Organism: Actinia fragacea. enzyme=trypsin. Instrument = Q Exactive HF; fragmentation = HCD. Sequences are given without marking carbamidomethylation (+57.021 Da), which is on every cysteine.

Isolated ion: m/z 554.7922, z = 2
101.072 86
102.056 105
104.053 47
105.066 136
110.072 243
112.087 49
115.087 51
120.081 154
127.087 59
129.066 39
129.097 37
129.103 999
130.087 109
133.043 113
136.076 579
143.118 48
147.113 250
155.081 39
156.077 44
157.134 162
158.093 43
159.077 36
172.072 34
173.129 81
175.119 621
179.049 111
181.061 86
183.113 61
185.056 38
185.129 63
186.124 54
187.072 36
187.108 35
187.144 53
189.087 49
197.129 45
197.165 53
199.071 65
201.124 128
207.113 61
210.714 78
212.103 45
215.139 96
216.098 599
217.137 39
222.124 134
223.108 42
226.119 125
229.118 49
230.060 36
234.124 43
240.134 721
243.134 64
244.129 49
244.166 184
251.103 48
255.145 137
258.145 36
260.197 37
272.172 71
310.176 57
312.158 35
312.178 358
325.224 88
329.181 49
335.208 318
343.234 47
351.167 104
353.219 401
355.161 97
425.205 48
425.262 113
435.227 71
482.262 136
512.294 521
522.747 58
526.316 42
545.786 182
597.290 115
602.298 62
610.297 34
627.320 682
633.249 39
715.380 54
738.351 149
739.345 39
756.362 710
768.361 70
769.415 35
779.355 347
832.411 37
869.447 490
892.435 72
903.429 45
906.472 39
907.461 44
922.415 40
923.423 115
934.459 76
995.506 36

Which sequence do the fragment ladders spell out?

Precursor m/z = 554.7922, charge = 2+, neutral mass = 1107.570 Da.

y series from the C-terminal end, starting value H2O + H+ (19.018):
y1 175.119: +156.101 = R
y2 312.178: +137.059 = H
y3 425.262: +113.084 = L/I
y4 512.294: +87.032 = S
y5 627.320: +115.026 = D
y6 756.362: +129.042 = E
y7 869.447: +113.085 = L/I
Last y ion to MH+: 239.13 = an open gap

From a start of one proton (1.007), the b ions read from the N-terminal end:
b ion 240.134: +239.127 = an open gap
b ion 353.219: +113.085 = L/I
b ion 482.262: +129.043 = E
b ion 597.290: +115.028 = D
b ion 934.459: +337.169 = an open gap
Whole peptide (MH+, less water) minus the last b ion: 156.11 = R

From these steps alone: [gap 239.127]LEDSLHR. Any L could be I.

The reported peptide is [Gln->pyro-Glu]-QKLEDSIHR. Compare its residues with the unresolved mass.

239.127 Da is [Gln->pyro-Glu]-QK, whose residues add up to 239.127.
Whole peptide: calculated 1107.567 Da, measured 1107.570.

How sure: 99%
Fragment matches:
101.072,Q immonium
102.056,E immonium
110.072,H immonium
112.087,R-NH3 immonium
158.093,y1-NH3
173.129,SI-CO internal
175.119,y1
183.113,SI-H2O internal
201.124,SI internal
215.139,LE-CO internal
222.124,b2-H2O
223.108,b2-NH3
240.134,b2
243.134,LE internal
312.178,y2
325.224,a3
335.208,b3-H2O
353.219,b3
425.262,y3
435.227,y7++
482.262,b4
512.294,y4
545.786,prec-H2O++
597.290,b5
610.297,y5-NH3
627.320,y5
738.351,y6-H2O
756.362,y6
869.447,y7
906.472,a8
934.459,b8